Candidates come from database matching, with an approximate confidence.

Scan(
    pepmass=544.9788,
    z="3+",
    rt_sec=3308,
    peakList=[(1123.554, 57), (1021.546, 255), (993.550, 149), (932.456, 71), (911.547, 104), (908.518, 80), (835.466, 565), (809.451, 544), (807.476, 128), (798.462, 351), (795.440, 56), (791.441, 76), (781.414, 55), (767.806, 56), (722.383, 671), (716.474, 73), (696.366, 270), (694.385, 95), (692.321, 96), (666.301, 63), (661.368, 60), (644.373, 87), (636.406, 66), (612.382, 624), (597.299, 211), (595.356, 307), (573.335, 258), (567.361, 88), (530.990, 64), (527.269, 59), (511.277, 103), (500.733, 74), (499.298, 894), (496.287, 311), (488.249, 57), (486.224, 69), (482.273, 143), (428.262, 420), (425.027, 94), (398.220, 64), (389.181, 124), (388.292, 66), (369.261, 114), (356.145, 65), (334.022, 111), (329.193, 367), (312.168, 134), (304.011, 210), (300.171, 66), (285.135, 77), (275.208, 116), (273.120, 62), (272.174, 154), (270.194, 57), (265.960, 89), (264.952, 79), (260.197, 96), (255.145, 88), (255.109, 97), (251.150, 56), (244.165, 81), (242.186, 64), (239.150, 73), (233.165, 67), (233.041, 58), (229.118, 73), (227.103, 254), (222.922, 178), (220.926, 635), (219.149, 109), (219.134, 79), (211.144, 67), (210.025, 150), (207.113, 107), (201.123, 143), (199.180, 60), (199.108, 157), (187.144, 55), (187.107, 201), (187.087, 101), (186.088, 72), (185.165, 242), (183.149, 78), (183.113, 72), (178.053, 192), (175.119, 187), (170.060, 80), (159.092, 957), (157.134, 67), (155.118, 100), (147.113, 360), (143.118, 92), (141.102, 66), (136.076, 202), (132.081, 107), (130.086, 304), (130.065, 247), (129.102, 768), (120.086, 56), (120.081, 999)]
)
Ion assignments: immonium W 159.092 | y1 175.119 | y2-NH3 255.145 | b2 270.194 | y2 272.174 | y3-NH3 312.168 | y3 329.193 | internal EPE 356.145 | y4 428.262 | y5-NH3 482.273 | b4 496.287 | y5 499.298 | b8^2 511.277 | y6-NH3 595.356 | y6 612.382 | a6 694.385 | b6 722.383 | y7 798.462 | a7 807.476 | b7 835.466 | y8 911.547 | a8 993.550 | b8 1021.546
Best match: RIPEPELWLAVGPR
Estimated probability: 0.99
Error: -0.1 ppm | Share of listed intensity explained: 39% | Backbone bonds with an ion: 10 of 13 | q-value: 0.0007 | Taxon: Homo sapiens

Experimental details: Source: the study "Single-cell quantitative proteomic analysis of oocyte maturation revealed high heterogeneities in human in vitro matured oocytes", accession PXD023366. The sample was prepared from Homo sapiens. Sample conditions: material: oocyte (single cell); time: metaphase II; treatment: in vivo maturation. Digestion of the proteins employed trypsin. Peptides were fragmented with HCD and the spectra were recorded on Q Exactive HF.